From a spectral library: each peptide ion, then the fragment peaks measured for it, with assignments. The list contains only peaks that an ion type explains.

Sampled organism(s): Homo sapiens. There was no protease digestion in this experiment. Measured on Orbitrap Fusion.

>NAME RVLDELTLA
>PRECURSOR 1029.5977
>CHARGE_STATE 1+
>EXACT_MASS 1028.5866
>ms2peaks
228.182 = 2 <a2>
358.162 = 2 <LDE internal>
369.261 = 5 <b3>
467.262 = 27 <b4-NH3>
484.288 = 78 <b4>
585.336 = 6 <a5>
596.305 = 24 <b5-NH3>
613.331 = 19 <b5>
698.423 = 2 <a6>
709.388 = 10 <b6-NH3>
726.413 = 3 <b6>
799.466 = 3 <a7>
809.452 = 3 <b7-H2O>
810.433 = 10 <b7-NH3>
827.464 = 5 <b7>
912.551 = 13 <a8>
923.519 = 8 <b8-NH3>
940.550 = 13 <b8>
1011.584 = 17 <precursor-H2O>
1012.565 = 100 <precursor-NH3>
Certainty: secure, 99%